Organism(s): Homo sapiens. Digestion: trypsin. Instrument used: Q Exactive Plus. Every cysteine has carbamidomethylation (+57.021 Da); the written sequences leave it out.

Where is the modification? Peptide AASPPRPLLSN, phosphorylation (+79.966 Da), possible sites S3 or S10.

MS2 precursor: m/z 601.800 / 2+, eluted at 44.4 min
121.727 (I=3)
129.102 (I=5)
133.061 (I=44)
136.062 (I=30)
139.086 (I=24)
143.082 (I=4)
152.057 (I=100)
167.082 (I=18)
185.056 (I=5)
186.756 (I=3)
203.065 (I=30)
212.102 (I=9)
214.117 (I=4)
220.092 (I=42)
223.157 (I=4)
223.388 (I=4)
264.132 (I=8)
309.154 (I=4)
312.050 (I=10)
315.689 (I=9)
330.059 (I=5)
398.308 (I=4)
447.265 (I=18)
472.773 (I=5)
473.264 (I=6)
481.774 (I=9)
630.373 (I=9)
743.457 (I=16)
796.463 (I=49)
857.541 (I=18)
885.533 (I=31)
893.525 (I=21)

The location is S3: AAS[+79.9663]PPRPLLSN. The observation of y2+ at 220.092, y7+ at 796.463 and y8+ at 893.525 is consistent with S3 and inconsistent with S10.

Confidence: 99%
Fragment annotation: 133.061 y1+; 143.082 b2+; 203.065 y2-NH3+; 212.102 b3-H3PO4+; 220.092 y2+; 309.154 b4-H3PO4+; 447.265 y8++; 481.774 y9-H3PO4++; 796.463 y7+; 885.533 b9-H3PO4+; 893.525 y8+